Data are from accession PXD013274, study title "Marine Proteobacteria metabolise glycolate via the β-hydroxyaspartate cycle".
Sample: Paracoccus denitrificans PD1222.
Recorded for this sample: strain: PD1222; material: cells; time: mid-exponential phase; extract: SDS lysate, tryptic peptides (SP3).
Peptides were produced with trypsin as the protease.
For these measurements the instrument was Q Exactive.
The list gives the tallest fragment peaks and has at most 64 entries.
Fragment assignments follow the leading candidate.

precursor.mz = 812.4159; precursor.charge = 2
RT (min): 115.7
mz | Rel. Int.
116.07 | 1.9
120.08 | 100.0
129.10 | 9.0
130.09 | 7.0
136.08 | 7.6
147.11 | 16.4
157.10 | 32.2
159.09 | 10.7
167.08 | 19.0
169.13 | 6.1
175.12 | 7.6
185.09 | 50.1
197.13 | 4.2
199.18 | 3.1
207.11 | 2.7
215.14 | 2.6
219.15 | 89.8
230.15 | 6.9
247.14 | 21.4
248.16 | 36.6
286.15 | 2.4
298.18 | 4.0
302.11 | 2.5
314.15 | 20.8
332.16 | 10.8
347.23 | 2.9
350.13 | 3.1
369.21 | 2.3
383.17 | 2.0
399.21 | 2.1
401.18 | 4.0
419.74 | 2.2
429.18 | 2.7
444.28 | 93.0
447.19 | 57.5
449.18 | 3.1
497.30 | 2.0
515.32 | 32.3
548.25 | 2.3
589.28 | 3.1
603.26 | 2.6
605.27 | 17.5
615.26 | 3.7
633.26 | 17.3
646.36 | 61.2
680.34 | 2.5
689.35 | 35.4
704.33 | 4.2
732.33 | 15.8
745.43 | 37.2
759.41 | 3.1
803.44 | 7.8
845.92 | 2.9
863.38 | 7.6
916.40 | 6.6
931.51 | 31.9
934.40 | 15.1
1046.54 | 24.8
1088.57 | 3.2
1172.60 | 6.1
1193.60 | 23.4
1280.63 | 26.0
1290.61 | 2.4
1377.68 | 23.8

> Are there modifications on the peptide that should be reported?
No.

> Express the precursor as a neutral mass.
1622.817 Da [(m/z − 1.00728) × 2].

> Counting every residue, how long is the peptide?
Residues: 14.

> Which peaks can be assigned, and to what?
imm. F 120.08, y1-H2O 129.10, y1-NH3 130.09, y1 147.11, internal PS-CO 157.10, imm. W 159.09, internal PS-H2O 167.08, internal VP-CO 169.13, internal PS 185.09, internal VP 197.13, a2 219.15, y2-H2O 230.15, b2 247.14, y2 248.16, internal WV 286.15, internal PVT 298.18, internal DW 302.11, internal PSF-H2O 314.15, internal PSF 332.16, y3 347.23, internal SFD 350.13, internal APVT 369.21, internal VMAP 399.21, internal DWV 401.18, y4 444.28, internal PSFD 447.19, internal FDW 449.18, y5-H2O 497.30, y5 515.32, internal FDWV 548.25, internal PSFDW 633.26, y6 646.36, y12-H2O²⁺ 680.34, y12²⁺ 689.35, internal PSFDWV 732.33, y7 745.43, y8 931.51, y9 1046.54, y10 1193.60, y11 1280.63, y12 1377.68

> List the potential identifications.
FVPSFDWVMAPVTK
Confidence: confident
Lower-ranked matches: nothing close

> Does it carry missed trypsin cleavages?
It has none.

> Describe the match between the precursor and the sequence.
Calculated m/z: 812.4156; error: +0.3 ppm.

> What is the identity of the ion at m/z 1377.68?
The ion at m/z 1377.68 is y12, corresponding to the last 12 residues (PSFDWVMAPVTK), charge 1+.